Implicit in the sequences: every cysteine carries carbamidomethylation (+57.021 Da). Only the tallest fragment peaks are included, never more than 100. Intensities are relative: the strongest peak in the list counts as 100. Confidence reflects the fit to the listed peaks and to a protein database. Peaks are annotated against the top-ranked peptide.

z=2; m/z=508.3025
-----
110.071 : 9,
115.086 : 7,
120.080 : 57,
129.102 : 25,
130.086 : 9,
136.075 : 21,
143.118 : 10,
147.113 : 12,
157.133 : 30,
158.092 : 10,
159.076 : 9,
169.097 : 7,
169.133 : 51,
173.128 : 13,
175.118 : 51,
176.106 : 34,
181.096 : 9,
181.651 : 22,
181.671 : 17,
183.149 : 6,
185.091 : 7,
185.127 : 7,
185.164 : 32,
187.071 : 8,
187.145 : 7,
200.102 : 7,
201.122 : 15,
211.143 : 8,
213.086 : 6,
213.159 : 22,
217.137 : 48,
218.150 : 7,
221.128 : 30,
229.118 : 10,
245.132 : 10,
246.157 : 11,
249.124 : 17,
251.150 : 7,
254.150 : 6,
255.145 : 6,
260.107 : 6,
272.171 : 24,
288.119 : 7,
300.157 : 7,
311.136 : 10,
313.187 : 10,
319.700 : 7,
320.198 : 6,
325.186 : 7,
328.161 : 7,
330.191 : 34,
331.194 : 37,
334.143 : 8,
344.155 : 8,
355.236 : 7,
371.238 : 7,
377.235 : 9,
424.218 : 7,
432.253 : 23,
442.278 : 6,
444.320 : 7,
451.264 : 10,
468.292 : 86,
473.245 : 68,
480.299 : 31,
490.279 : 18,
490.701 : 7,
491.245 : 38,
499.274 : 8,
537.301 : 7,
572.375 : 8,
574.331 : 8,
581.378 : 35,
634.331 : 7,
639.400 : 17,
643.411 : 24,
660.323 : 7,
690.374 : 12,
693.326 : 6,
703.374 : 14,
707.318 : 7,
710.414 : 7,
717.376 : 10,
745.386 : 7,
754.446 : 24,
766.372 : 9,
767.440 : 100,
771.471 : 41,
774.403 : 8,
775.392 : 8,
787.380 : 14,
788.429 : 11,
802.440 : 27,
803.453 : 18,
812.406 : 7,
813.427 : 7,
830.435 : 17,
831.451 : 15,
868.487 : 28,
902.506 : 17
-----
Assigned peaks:
y1 147.113
y2 218.150
y4 444.320
y5 572.375
y6 643.411
y7 771.471
y8 902.506
b2 245.132
y1-H2O 129.102
y1-NH3 130.086
y2-NH3 201.122
y7-NH3 754.446
a2 217.137
Top candidate: IMQAQLLAK
Estimated probability: 90%
Runners-up: none
Bonds covered: 7 of 8
From protein: UPF0232 protein Rv0004 (Rv0004, P9WFL1)
Residues: 139-147
Precursor neutral mass: 1014.590 Da
Order not fixed by the main ion series: none
Probably mixed in: FTGELPPVR, 2+, precursor 508.28. Ions: y1 175.118, b2 249.124, y3 371.238, y4 468.292, y5 581.378, y6 710.414, y7 767.440, y8 868.487

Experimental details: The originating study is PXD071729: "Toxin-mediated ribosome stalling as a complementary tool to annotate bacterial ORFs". The material is from Mycobacterium tuberculosis H37Rv. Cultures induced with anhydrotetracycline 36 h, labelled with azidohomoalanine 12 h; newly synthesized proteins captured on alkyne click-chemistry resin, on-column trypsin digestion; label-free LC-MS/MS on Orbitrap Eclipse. The protein sample was treated with trypsin for digestion. Data acquired on Orbitrap Eclipse.